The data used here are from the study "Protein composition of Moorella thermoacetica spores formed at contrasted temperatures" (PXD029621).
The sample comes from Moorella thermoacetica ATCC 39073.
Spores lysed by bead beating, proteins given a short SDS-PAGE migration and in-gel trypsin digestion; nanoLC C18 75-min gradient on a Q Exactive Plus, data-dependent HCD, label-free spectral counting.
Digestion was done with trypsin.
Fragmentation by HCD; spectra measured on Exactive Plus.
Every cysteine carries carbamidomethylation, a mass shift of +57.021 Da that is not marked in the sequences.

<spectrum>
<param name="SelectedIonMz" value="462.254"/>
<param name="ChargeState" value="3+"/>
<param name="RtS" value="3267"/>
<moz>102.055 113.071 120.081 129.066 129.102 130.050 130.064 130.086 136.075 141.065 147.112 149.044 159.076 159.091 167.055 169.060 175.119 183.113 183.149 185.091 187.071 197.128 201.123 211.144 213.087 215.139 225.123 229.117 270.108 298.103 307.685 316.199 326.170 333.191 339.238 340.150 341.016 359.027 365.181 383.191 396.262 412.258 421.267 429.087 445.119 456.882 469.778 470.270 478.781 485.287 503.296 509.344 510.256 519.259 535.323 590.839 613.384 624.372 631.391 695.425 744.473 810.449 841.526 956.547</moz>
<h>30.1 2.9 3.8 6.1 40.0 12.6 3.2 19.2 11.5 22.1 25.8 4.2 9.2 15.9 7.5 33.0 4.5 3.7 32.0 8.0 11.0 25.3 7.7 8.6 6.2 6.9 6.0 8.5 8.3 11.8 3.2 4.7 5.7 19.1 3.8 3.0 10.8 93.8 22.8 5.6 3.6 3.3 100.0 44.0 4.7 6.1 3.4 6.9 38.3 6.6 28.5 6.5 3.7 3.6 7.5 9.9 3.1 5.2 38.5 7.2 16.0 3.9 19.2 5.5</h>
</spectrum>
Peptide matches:
  EGEIDPIKGIWK | 0.99
Chemical formula: C64H101N15O19
Monoisotopic mass: 1383.7398 Da
Intensity explained: 64%
Bonds covered: 9 of 11
Observed mass: 1383.740 Da
Ion assignments: y1+ 147.11; y2+ 333.19; y4+ 503.30; y5+ 631.39; y5++ 316.20; y6+ 744.47; y7+ 841.53; y7++ 421.27; y8+ 956.55; y8++ 478.78; y9++ 535.32; b2+ 187.07; y1-H2O+ 129.10; y1-NH3+ 130.09; y4-H2O+ 485.29; y5-NH3++ 307.69; y8-H2O++ 469.78; y8-NH3++ 470.27; y10-H2O++ 590.84; b2-H2O+ 169.06; b3-H2O+ 298.10; a1+ 102.06; a2+ 159.08; int. PI-CO 183.15; int. DP-CO 185.09; int. ID-CO 201.12; int. PI 211.14; int. DP 213.09; int. ID 229.12; int. IDP 326.17; int. PIK 339.24; int. PIKG 396.26; int. PIKGI 509.34; int. PIKGIW 695.43; imm. W 159.09